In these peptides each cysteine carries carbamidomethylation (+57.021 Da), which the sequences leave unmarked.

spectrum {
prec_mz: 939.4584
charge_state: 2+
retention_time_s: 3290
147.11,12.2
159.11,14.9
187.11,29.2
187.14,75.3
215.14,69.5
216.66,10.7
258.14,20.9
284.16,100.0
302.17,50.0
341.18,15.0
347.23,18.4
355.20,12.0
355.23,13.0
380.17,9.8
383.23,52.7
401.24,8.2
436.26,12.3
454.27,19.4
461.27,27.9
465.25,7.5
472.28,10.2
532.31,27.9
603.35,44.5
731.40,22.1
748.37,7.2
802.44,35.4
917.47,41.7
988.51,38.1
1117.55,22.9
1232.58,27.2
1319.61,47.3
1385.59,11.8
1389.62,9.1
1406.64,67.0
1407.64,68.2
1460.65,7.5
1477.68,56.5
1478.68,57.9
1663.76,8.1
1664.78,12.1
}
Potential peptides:
* TLSVASSDEADAQAANSIK	secure, 99%
Modifications: none
Chemical formula: C76H128N22O33
Precursor mass error: +0.4 ppm
Intensity explained: 91%
Backbone bonds with an ion: 16 of 18
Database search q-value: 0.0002
Protein match: Thiamine thiazole synthase (A0A0F7SY35)
Location: 38-56
Protein's organism: Phaffia rhodozyma
Measured neutral mass: 1876.902 Da
Fragment matches:
147.11: y(1)
159.11: SV-CO internal
187.11: SV internal
187.14: a(2)
215.14: b(2)
258.14: SVA internal
284.16: b(3)-H2O
302.17: b(3)
347.23: y(3)
383.23: b(4)-H2O
401.24: b(4)
454.27: b(5)-H2O
461.27: y(4)
472.28: b(5)
532.31: y(5)
603.35: y(6)
731.40: y(7)
802.44: y(8)
917.47: y(9)
988.51: y(10)
1117.55: y(11)
1232.58: y(12)
1319.61: y(13)
1389.62: y(14)-NH3
1406.64: y(14)
1407.64: y(14) isotope
1460.65: y(15)-NH3
1477.68: y(15)
1478.68: y(15) isotope
1663.76: y(17)

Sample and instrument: Biological source: Phaffia rhodozyma. Experimental condition: strain: CBS 6938; genotype: wild type; material: cells; time: 12 h culture; extract: K-ε-GG ubiquitin remnant peptide enrichment. The proteins were cleaved with trypsin. Tandem mass spectra were obtained on Q Exactive HF-X by means of HCD fragmentation.